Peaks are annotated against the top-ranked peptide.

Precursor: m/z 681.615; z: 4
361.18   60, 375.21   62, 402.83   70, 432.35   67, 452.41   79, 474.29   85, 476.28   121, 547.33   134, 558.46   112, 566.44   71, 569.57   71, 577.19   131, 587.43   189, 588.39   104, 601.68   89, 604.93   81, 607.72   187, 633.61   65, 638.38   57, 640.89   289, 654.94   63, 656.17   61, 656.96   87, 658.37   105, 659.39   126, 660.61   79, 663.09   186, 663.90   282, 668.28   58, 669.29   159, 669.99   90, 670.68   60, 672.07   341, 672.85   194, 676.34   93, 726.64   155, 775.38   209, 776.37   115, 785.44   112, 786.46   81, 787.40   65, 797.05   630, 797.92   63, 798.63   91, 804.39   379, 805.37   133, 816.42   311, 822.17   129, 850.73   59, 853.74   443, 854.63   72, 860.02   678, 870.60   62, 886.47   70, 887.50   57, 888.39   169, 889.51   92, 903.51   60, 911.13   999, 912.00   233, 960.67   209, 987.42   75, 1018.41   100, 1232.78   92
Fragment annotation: 432.35 y4; 547.33 y5; 676.34 y6; 804.39 y7; 402.83 y7²⁺; 903.51 y8; 452.41 y8²⁺; 1018.41 y9; 797.05 b15²⁺; 853.74 b16²⁺; 911.13 b17²⁺; 960.67 b18²⁺; 640.89 b18³⁺; 726.64 b20³⁺; 798.63 b22³⁺; 1232.78 b23²⁺; 860.02 b24³⁺; 659.39 y6-NH3; 886.47 y8-NH3; 658.37 y12²⁺ or y6-H2O; 805.37 y7 iso1
Ranked matches:
  DIKPEVATEEAKPALIDVQEDTAIK	99%
Monoisotopic mass: 2722.4277 Da
Share of listed intensity explained: 50%
Backbone bonds with an ion: 10 of 24
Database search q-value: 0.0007
Organism: Ceratopteris richardii
Observed mass: 2722.431 Da
Order not shown by the fragments: D1-L15

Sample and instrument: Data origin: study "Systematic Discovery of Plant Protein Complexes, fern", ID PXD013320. This sample is of Ceratopteris richardii origin. The protease here was trypsin. The instrument in this experiment was Orbitrap Fusion. MS2 resolution: low (0.5 m/z tolerance).